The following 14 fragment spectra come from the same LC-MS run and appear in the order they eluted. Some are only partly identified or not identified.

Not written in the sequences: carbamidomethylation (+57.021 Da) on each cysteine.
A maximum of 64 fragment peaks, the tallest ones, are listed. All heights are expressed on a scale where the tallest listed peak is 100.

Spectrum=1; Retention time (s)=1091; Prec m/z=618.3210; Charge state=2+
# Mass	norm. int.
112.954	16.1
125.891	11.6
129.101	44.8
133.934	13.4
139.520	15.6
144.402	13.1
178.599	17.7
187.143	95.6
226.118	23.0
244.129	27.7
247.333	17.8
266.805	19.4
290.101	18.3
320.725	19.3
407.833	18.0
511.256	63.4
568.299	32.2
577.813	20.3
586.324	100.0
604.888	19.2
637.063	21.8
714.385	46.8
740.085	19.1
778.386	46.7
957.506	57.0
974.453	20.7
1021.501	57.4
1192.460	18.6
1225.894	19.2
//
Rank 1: TIDKQM[Oxidation]SIQR (prob. 85%); or none of these (prob. 15%)
Marked peaks:
586.324	b5
187.143	a2
511.256	y8^2+
1021.501	y8
957.506	y8-CH4SO
714.385	y6-CH4SO
778.386	y6
568.299	b5-H2O
244.129	internal DK

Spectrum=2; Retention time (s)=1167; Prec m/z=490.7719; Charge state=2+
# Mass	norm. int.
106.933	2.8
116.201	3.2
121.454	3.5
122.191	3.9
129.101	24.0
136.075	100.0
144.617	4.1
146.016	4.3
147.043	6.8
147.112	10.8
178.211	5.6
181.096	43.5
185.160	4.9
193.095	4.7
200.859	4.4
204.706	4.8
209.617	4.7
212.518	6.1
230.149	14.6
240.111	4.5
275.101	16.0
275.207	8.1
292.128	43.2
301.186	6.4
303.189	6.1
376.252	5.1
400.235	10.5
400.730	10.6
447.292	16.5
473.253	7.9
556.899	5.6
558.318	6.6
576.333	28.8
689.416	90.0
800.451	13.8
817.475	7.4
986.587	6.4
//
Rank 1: YQIEATKK (prob. 99%)
Marked peaks:
136.075	imm Y
689.416	y6
292.128	b2
576.333	y5
129.101	y1-H2O
447.292	y4
275.101	b2-NH3
230.149	internal TK
800.451	y7-NH3
147.112	y1
400.730	y7-NH3^2+
400.235	y7-H2O^2+
275.207	y2
817.475	y7
558.318	y5-H2O
301.186	internal ATK
376.252	y3

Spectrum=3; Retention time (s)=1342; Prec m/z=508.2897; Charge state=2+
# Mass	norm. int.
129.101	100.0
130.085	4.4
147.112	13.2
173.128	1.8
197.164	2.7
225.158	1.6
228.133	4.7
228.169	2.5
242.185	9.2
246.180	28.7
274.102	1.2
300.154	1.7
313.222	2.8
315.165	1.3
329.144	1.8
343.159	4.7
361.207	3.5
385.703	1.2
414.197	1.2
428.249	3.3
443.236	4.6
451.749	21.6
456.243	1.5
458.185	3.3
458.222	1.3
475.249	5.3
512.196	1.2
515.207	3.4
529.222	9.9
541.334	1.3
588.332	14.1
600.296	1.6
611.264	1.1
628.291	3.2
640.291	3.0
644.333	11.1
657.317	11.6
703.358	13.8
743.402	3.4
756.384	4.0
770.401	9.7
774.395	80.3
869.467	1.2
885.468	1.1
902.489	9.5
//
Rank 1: IKADINDVK (prob. 99%)
Marked peaks:
129.101	y1-H2O
774.395	y7
246.180	y2
451.749	y8^2+
588.332	y5
703.358	y6
147.112	y1
770.401	b7
902.489	y8
242.185	b2
475.249	y4
228.133	internal IN
343.159	internal DIN
443.236	y8-NH3^2+
130.085	y1-NH3
756.384	y7-H2O
361.207	y3
428.249	b4
458.185	internal DIND
313.222	b3
228.169	y2-H2O
329.144	internal NDV
300.154	internal ADI
225.158	b2-NH3
541.334	b5
458.222	y4-NH3
315.165	internal KAD
869.467	b8
385.703	b7^2+
414.197	internal ADIN
885.468	y8-NH3

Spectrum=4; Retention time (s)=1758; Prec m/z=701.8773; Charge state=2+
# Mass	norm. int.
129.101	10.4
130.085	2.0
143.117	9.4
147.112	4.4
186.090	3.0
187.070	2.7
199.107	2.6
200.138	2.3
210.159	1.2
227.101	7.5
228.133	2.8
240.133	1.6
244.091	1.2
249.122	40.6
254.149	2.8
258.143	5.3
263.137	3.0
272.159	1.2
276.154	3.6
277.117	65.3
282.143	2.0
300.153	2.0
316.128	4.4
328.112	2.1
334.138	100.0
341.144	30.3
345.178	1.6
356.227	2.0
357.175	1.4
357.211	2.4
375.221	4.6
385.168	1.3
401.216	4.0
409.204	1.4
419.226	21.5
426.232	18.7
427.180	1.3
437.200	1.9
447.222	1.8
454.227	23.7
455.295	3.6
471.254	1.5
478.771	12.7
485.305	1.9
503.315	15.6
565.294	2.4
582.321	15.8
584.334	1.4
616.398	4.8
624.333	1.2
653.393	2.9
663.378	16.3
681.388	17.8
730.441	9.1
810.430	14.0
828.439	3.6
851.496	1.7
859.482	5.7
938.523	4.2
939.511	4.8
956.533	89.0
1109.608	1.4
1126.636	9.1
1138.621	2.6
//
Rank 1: FEGIPENIKVEK (prob. 99%)
Marked peaks:
334.138	b3
956.533	y8
277.117	b2
249.122	a2
341.144	internal PEN
454.227	internal IPEN
419.226	a4
681.388	internal PENIKV
582.321	internal PENIK
503.315	y4
478.771	y8^2+
129.101	y1-H2O
730.441	y6
1126.636	y10
227.101	internal PE
859.482	y7
258.143	y2-H2O
939.511	y8-NH3
616.398	y5
375.221	y3
316.128	b3-H2O
147.112	y1
938.523	y8-H2O
276.154	y2
455.295	internal NIKV
228.133	internal NI
187.070	internal EG
199.107	internal PE-CO
357.211	y3-H2O
200.138	internal NI-CO
282.143	internal EGI-H2O
130.085	y1-NH3
300.153	internal EGI
356.227	internal NIK
485.305	y4-H2O
447.222	b4
357.175	internal ENI
244.091	internal EN

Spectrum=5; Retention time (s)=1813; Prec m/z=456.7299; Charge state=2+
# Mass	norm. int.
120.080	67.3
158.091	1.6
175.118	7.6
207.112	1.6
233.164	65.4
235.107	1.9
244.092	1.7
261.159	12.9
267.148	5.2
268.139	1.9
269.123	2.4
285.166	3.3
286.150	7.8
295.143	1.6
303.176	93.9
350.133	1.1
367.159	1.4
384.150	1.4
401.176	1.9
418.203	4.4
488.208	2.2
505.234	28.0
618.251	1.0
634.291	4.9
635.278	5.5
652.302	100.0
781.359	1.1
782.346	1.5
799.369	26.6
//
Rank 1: LFFSDQR (prob. 99%)
Marked peaks:
652.302	y5
303.176	y2
120.080	imm F
233.164	a2
505.234	y4
799.369	y6
261.159	b2
286.150	y2-NH3
175.118	y1
635.278	y5-NH3
267.148	internal FF-CO
634.291	y5-H2O
418.203	y3
285.166	y2-H2O
488.208	y4-NH3
401.176	y3-NH3
235.107	internal FS
244.092	internal DQ
158.091	y1-NH3
207.112	internal FS-CO
295.143	internal FF
782.346	y6-NH3
350.133	internal FSD
781.359	y6-H2O

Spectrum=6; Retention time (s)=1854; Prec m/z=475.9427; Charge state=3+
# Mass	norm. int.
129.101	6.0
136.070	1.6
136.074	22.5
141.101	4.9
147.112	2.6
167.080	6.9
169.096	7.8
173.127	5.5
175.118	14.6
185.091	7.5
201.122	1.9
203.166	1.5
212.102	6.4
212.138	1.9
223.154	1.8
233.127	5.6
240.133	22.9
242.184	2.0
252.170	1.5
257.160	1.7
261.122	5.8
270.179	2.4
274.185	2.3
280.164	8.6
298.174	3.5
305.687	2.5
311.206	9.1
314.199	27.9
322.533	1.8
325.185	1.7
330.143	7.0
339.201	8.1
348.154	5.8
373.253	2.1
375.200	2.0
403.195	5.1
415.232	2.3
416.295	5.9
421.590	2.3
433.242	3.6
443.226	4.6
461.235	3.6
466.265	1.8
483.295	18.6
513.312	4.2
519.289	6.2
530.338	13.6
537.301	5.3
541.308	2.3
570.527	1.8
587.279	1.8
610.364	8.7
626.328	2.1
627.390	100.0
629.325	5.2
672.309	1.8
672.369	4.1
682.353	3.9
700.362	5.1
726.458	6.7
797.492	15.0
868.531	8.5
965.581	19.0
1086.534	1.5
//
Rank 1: YPSIPAAVPNLKR (prob. 98%)
Marked peaks:
627.390	y5
314.199	y5^2+
240.133	internal PAA
136.074	imm Y
965.581	y9
483.295	y9^2+
797.492	y7
175.118	y1
530.338	y4
610.364	y5-NH3
280.164	internal PSI-H2O
868.531	y8
339.201	internal PAAV
169.096	internal PA
185.091	internal PS
330.143	b3-H2O
167.080	internal PS-H2O
726.458	y6
212.102	internal PN
416.295	y3
261.122	b2
348.154	b3
233.127	a2
173.127	internal SI-CO
537.301	internal PSIPAA
629.325	b6
700.362	b7
141.101	internal PA-CO
443.226	b4-H2O
513.312	y4-NH3
672.369	a7
682.353	b7-H2O
461.235	b4
433.242	a4
298.174	internal PSI
305.687	y5-NH3^2+
421.590	y12^3+
242.184	internal LK
201.122	internal SI
466.265	internal PSIPA
257.160	y4-NH3^2+
325.185	internal PNL

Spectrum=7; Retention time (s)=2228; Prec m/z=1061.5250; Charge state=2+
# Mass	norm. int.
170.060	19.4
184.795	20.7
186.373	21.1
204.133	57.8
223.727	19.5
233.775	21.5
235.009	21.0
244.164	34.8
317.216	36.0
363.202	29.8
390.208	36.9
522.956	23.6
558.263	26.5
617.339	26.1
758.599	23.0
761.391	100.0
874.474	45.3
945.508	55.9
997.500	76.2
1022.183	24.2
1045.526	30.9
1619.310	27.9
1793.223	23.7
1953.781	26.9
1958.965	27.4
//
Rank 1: GIGYNTNQSEIAIGSGGWIGK (prob. 90%)
Marked peaks:
761.391	y8
204.133	y2
945.508	y10
874.474	y9
317.216	y3
617.339	y6

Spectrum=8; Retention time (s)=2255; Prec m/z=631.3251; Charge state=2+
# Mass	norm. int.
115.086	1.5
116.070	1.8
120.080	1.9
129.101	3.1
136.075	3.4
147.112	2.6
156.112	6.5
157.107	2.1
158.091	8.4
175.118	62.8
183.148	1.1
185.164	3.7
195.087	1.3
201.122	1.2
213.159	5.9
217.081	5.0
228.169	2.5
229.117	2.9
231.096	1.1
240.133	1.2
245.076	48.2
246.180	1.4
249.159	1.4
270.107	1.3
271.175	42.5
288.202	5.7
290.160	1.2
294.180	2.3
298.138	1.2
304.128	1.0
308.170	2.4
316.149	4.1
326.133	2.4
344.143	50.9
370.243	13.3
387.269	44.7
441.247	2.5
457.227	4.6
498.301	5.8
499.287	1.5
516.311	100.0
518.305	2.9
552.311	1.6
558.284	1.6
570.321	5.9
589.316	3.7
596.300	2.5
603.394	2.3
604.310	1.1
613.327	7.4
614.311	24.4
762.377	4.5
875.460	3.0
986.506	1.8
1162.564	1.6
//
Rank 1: VGTELGTYFFK (prob. 90%)
Marked peaks:
762.377	y6
136.075	imm Y
129.101	a2
875.460	y7
147.112	y1
441.247	y3
294.180	y2
120.080	imm F
1162.564	y10
240.133	b3-H2O
604.310	y4

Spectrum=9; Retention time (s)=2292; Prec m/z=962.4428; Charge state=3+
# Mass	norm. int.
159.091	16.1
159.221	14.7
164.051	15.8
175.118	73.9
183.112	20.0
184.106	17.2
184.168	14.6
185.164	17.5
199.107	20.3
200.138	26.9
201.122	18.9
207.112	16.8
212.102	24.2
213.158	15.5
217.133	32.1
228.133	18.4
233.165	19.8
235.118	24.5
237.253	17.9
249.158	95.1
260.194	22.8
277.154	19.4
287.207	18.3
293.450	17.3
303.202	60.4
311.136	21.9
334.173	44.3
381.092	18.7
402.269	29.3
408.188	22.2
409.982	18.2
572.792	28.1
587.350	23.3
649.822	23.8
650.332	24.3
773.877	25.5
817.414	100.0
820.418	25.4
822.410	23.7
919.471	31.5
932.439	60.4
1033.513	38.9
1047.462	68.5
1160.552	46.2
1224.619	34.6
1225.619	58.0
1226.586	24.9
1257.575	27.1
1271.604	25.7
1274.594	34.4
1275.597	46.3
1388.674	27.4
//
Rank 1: NPHPNFLVGGM[Oxidation]ACSINLDDASGLNAER (prob. 90%)
Marked peaks:
817.414	y8
175.118	y1
1047.462	y10
932.439	y9
1275.597	y12 M+1
1160.552	y11
1033.513	b10
1274.594	y12
919.471	b8
1257.575	y12-NH3
820.418	b7
212.102	b2
184.106	a2

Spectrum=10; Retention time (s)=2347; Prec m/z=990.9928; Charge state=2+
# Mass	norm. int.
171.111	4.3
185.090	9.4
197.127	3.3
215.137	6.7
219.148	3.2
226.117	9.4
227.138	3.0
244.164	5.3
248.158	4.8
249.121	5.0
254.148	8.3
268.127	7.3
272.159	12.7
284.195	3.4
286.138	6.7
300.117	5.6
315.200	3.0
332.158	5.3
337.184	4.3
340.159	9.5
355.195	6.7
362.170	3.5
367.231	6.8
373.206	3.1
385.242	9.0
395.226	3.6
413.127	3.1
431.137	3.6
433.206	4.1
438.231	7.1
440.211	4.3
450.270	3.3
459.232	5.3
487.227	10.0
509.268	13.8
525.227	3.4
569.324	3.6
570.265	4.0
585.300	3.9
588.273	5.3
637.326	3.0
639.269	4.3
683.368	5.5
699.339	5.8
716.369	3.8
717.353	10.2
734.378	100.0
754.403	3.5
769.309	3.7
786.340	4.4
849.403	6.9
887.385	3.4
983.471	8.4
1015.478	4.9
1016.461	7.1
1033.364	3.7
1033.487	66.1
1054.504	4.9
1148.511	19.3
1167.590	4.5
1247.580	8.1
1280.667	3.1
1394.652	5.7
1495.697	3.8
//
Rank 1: LGITTTFVDPSDPQNFTK (prob. 99%)
Marked peaks:
734.378	y6
1033.487	y9
1148.511	y10
509.268	y4
272.159	internal GIT
717.353	y6-NH3
487.227	internal PQNF
340.159	internal PQN
226.117	internal PQ
185.090	internal PS
385.242	b4
254.148	internal GIT-H2O
1247.580	y11
1016.461	y9-NH3
849.403	y7
367.231	b4-H2O
215.137	internal IT
1394.652	y12
300.117	internal DPS
588.273	internal PQNFT
249.121	internal TF
1015.478	y9-H2O
248.158	y2
639.269	internal PSDPQN
171.111	b2
1495.697	y13
716.369	y6-H2O
395.226	y3
569.324	b6-H2O
362.170	internal FVD
284.195	b3
525.227	internal PSDPQ
197.127	internal IT-H2O
373.206	internal GITT
637.326	y5
Probably mixed in: EGEDISALLAGGDAPAAEAPK/2 at m/z 991.48, with y2 244.164, y3 315.200, b4 431.137, y7 683.368, y8 754.403, y11 983.471, y12 1054.504, y13 1167.590, y14 1280.667

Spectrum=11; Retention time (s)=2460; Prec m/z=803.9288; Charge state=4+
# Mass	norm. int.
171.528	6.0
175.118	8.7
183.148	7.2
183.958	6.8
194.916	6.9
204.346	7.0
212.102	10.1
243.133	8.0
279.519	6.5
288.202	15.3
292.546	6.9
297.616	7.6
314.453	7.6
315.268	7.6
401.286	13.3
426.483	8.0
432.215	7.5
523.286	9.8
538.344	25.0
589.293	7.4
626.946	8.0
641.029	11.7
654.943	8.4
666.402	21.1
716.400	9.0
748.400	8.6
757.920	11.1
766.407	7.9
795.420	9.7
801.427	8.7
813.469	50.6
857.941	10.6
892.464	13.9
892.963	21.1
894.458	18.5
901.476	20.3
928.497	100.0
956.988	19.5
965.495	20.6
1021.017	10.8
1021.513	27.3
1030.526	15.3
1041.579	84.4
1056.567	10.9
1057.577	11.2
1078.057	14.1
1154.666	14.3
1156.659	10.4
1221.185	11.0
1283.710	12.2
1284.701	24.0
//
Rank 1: QTTSDNKVEIRPLFTAQEIIDFQHLIR (prob. 90%)
Marked peaks:
928.497	y7
1041.579	y8
813.469	y6
1021.513	b18-NH3^2+
538.344	y4
666.402	y5
892.963	b16-NH3^2+
965.495	b17^2+
901.476	b16^2+
956.988	b17-NH3^2+
288.202	y2
1154.666	y9
1078.057	b19-NH3^2+
892.464	b23^3+
401.286	y3
1283.710	y10
1021.017	b18-H2O^2+
212.102	b2-H2O
175.118	y1
243.133	internal EI

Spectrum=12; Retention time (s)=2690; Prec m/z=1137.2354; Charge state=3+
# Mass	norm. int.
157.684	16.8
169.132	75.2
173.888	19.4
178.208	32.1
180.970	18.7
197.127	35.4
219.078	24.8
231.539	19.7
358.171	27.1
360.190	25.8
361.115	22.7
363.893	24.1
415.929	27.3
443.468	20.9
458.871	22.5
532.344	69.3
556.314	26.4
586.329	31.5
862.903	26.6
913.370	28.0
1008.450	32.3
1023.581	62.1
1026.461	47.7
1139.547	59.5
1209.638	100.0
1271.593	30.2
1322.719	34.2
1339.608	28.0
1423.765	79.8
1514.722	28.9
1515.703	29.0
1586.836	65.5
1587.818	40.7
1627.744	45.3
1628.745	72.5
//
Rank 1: DMNAGSVHTLIMSGVNPVYTLADSASFVSGLKK (prob. 90%)
Marked peaks:
1209.638	y12
1423.765	y14
169.132	internal PV-CO
1628.745	b16 M+1
532.344	y5
1586.836	y15
1023.581	y10
1139.547	b11
1026.461	b10
1627.744	b16
197.127	internal PV
1322.719	y13
1008.450	b10-H2O
913.370	b9
1339.608	b13-H2O
358.171	internal SGVN
862.903	b17^2+
360.190	internal PVY
219.078	a2
361.115	b3

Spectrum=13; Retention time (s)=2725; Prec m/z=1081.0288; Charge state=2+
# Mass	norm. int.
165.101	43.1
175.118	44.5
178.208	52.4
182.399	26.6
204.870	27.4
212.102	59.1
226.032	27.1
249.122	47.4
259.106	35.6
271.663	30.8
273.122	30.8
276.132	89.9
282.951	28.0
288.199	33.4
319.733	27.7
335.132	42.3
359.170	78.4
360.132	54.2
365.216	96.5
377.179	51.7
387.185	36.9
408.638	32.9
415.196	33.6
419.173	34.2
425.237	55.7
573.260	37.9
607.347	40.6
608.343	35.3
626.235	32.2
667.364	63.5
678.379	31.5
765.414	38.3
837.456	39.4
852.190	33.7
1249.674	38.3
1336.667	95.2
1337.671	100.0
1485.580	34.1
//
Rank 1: FQTFMGIGGAVTDASAEIFAK (prob. 90%)
Marked peaks:
1337.671	y14 M+1
365.216	y3
1336.667	y14
276.132	b2
359.170	b3-H2O
377.179	b3
607.347	y5
765.414	y7
387.185	internal AVTD
259.106	b2-NH3
678.379	y6

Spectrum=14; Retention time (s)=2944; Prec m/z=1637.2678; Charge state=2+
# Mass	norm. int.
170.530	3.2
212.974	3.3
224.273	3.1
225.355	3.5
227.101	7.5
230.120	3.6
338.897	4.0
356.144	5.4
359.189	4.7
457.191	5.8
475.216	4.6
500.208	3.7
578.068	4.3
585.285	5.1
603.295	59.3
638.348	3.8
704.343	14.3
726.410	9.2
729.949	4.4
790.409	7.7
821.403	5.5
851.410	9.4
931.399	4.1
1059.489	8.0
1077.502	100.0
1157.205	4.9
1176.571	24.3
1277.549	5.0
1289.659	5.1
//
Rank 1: NLVDM[Oxidation]LDEM[Oxidation]AITGVDTYAIVPEFTPEETK (prob. 60%); or none of these (prob. 40%)
Marked peaks:
1077.502	y9
603.295	y5
1176.571	y10
704.343	y6
851.410	y7
1059.489	y9-H2O
227.101	internal PE
457.191	internal TPEE
356.144	internal PEE
585.285	y5-H2O
1289.659	y11
359.189	y3-H2O
475.216	internal LVDM[Oxidation]
638.348	b6-CH4SO

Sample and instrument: The sample was taken from Flavobacterium johnsoniae UW101. Conditions of this sample: strain: UW101; material: soluble fraction; extract: SDS-PAGE gel bands, trypsin digest. Proteins were proteolysed with trypsin. Run on Orbitrap Fusion Lumos.